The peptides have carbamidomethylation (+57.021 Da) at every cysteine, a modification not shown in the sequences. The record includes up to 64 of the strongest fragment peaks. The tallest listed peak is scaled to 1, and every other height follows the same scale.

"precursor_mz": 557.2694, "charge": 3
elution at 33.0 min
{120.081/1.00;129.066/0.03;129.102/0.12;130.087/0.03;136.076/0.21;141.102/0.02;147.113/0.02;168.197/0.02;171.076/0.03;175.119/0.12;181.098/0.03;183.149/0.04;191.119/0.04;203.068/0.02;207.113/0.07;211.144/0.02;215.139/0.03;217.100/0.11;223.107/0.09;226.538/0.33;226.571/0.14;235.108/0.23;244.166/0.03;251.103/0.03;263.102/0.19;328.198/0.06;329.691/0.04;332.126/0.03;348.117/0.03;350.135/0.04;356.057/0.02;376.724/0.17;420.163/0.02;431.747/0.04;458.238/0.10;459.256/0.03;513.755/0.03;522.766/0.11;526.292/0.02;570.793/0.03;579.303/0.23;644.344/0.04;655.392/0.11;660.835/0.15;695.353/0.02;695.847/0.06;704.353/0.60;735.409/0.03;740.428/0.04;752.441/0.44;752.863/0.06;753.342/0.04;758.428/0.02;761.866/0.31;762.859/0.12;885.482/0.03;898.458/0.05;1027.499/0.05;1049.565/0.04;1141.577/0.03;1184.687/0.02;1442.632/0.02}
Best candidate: FDSYLEQENRVNR
ID confidence: 99%
Lower-ranked matches: none close
Calculated monoisotopic mass: 1668.7856 Da | Cleavages seen: 8 of 12 | Order taken from the database: Q7-E8, N9-N12
Marked peaks: Imm-F (120.081) | y11 2+ (704.353) | y12 2+ (761.866) | y9 2+ (579.303) | a2 (235.108) | Imm-Y (136.076) | b2 (263.102) | y10 2+ (660.835) | y1 (175.119) | y8 2+ (522.766) | y7 2+ (458.238) | SY-CO internal (223.107) | y12-H2O 2+ (752.863) | y8-NH3 (1027.499) | b3 (350.135) | y5 2+ (329.691) | b3-H2O (332.126) | y9-NH3 2+ (570.793) | SY internal (251.103) | y8-H2O 2+ (513.755) | y11-H2O 2+ (695.353)

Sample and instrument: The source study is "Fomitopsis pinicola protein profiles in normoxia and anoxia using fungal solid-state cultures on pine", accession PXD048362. Sample source (organism): Fomitopsis pinicola. Enzymatic digestion was performed using trypsin. Mass spectrometer: Orbitrap Exploris 480.